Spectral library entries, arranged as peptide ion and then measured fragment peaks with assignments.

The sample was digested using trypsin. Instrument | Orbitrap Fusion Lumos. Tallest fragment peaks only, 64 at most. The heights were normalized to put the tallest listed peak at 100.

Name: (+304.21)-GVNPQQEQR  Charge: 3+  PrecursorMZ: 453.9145
175.119 20 y1
215.114 7
226.825 41
230.169 5
232.140 31
233.180 5
249.933 4
303.177 13 y2
305.216 10 cleaved tag
321.208 17
352.747 4
362.236 25 b1
365.238 5
384.684 6 y6-NH3²⁺
393.198 9 y6²⁺
393.750 4
395.045 4
405.235 13
433.274 22
433.307 6 a2
440.832 4
445.259 7
447.972 5
461.303 19 b2
530.326 5
546.357 12
547.353 7 a3
560.278 23 y4
575.348 24 b3
590.888 5
591.390 7
592.889 7
599.894 5
601.896 10
669.438 5
671.310 15 y5-NH3
675.399 13
688.336 13 y5
728.370 9
745.395 65
746.397 100
749.406 58
751.414 52
775.398 8
785.391 9 y6
800.786 4
1019.631 5
1027.647 10
1043.870 4
1155.994 4
1183.765 4
1408.733 4
Assignment confidence: 99%